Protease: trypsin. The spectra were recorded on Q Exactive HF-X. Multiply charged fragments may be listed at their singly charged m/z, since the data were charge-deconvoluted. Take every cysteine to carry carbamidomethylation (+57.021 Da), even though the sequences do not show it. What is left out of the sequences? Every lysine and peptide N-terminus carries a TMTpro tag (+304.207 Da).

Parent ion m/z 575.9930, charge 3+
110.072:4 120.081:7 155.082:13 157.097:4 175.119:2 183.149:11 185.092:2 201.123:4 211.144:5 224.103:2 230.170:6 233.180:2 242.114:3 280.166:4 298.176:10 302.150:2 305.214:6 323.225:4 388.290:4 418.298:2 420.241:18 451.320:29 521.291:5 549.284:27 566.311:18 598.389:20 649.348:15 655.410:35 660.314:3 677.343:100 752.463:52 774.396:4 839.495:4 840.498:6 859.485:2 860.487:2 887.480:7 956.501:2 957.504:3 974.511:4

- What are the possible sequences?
  DEQPLSPGFK, probability 99%

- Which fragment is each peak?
  120.081 -> imm F, 155.082 -> internal PG, 157.097 -> internal SP-CO, 183.149 -> internal PL-CO, 185.092 -> internal SP, 201.123 -> internal LS, 211.144 -> internal PL, 224.103 -> internal SPG-H2O, 242.114 -> internal SPG, 280.166 -> internal PLS-H2O, 298.176 -> internal PLS, 302.150 -> internal PGF, 305.214 -> cleaved tag, 420.241 -> b1, 451.320 -> y1, 521.291 -> a2, 549.284 -> b2, 598.389 -> y2, 649.348 -> a3, 655.410 -> y3, 660.314 -> b3-NH3, 677.343 -> b3, 752.463 -> y4, 774.396 -> b4, 839.495 -> y5, 859.485 -> a5, 887.480 -> b5, 956.501 -> b6-H2O, 974.511 -> b6

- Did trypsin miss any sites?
  None were missed.

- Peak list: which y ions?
  y1, y2, y3, y4 and y5.

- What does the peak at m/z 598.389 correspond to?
  Ion: y2. m/z: 598.389. Corresponds to the last 2 residues (FK), charge 1+.

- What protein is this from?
  Titin (TTN, A0A9F5I8Y1), residues 3254 to 3263.